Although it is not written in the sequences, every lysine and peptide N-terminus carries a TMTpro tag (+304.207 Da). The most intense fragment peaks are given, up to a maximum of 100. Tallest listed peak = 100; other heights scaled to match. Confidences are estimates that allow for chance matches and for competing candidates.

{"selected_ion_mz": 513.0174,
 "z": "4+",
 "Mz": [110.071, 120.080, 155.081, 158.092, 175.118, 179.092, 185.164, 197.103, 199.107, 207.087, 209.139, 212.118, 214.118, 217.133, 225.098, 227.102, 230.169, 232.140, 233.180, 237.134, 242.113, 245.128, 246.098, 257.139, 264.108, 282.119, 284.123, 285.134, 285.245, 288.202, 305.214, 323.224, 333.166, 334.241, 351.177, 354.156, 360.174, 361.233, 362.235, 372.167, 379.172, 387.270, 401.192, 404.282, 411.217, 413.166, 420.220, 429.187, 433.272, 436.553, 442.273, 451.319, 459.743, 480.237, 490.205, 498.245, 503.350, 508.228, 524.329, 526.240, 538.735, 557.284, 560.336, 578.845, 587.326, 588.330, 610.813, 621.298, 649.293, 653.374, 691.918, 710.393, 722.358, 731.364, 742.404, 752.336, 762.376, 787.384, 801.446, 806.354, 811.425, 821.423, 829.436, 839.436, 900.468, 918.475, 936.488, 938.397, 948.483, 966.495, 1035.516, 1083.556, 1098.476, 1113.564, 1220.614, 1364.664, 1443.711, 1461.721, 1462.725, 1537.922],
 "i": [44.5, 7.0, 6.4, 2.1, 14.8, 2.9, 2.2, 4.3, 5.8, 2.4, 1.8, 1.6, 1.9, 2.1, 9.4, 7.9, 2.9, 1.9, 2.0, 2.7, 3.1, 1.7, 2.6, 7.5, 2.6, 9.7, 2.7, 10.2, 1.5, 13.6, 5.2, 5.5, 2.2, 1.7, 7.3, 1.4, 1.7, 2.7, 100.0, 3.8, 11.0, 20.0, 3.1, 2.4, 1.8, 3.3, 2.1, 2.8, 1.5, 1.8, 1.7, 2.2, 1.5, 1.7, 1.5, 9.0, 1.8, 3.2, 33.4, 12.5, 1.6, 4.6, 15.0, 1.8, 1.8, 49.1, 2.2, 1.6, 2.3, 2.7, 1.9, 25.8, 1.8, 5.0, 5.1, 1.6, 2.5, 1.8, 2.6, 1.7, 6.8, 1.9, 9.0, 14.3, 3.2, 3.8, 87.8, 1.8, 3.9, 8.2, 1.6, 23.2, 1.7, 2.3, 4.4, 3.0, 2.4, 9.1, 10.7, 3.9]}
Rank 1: GPEPGSHFPEGEHVIR - 99%
Mods: only the fixed ones; Elemental formula: C85[13C]7H138N24[15N]2O27; Calculated mass: 2048.0400 Da; Precursor mass error: +0.2 ppm; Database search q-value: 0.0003; Protein match: Sushi repeat-containing protein SRPX2 (Srpx2, Q8R054)
Peak annotations: [(175.118, "y1+"), (288.202, "y2+"), (387.270, "y3+"), (524.329, "y4+"), (653.374, "y5+"), (710.393, "y6+"), (839.436, "y7+"), (420.220, "y7++"), (936.488, "y8+"), (1083.556, "y9+"), (1220.614, "y10+"), (610.813, "y10++"), (436.553, "y11+++"), (1364.664, "y12+"), (1461.721, "y13+"), (731.364, "y13++"), (362.235, "b1+"), (588.330, "b3+"), (742.404, "b5+"), (829.436, "b6+"), (966.495, "b7+"), (1113.564, "b8+"), (557.284, "b8++"), (158.092, "y1-NH3+"), (821.423, "y7-H2O+"), (411.217, "y7-H2O++"), (918.475, "y8-H2O+"), (459.743, "y8-H2O++"), (1443.711, "y13-H2O+"), (722.358, "y13-H2O++"), (811.425, "b6-H2O+"), (948.483, "b7-H2O+"), (334.241, "a1+"), (560.336, "a3+"), (801.446, "a6+"), (155.081, "int(PG)"), (197.103, "int(SH-CO)"), (199.107, "int(PE-CO)"), (207.087, "int(SH-H2O)"), (209.139, "int(HV-CO)"), (217.133, "int(FP-CO)"), (225.098, "int(SH)"), (227.102, "int(PE)"), (237.134, "int(HV)"), (242.113, "int(PGS)"), (245.128, "int(FP)"), (257.139, "int(HF-CO)"), (264.108, "int(GSH-H2O)"), (282.119, "int(GSH)"), (284.123, "int(EPG)"), (285.134, "int(HF)"), (354.156, "int(SHF-H2O)"), (372.167, "int(SHF)"), (379.172, "int(PGSH)"), (413.166, "int(PEGE)"), (429.187, "int(GSHF)"), (526.240, "int(PGSHF)"), (649.293, "int(PEGEHV)"), (110.071, "H immonium"), (120.080, "F immonium"), (305.214, "whole tag"), (1462.725, "y13+ M+1")]

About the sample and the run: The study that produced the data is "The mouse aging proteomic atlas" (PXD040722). The sample comes from Mus musculus. Conditions of this sample: strain: C57BL/6J; genotype: wild type; mixed in run: ages 6, 15, 24 and 30 months. Proteolysis: trypsin. The instrument was Orbitrap Fusion Lumos.